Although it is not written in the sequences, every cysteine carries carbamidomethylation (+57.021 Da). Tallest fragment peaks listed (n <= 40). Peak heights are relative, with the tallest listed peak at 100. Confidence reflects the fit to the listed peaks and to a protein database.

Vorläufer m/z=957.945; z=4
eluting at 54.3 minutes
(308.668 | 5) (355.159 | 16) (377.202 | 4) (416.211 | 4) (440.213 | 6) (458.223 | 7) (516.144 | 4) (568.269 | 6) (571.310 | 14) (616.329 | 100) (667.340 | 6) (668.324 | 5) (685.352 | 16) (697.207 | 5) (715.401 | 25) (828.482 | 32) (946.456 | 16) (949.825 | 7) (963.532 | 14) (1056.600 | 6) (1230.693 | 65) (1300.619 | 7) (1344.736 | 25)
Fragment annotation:
377.202,y3 +TEK
616.329,y6 +PAA
308.668,y6++
715.401,y7 +V
828.482,y8 +L
1056.600,y10 +DI
685.352,b7
946.456,b9 +NF
1300.619,b13
568.269,b6-H2O
667.340,b7-H2O
668.324,b7-NH3
355.159,int(PGAE)
Proposed peptides: {"NEAGTIVNFPGAEPYSGENLMYEECDILVPAATEK": "low"}
Precursor neutral mass: 3827.751 Da
Further peaks fit a co-eluting peptide: DLTQLNPGISDLSTLISK, 2+, precursor 958.02. Ions: b4 458.223, b5 571.310, y9 963.532, y12 1230.693, y13 1344.736

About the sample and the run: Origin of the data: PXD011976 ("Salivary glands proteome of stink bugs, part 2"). Organism of origin: Nezara viridula. Sample conditions: material: salivary glands; sex and stage: mature female; extract: soluble protein extract, trypsin digest. The proteins were cleaved with trypsin. The spectra were recorded on Q Exactive Plus.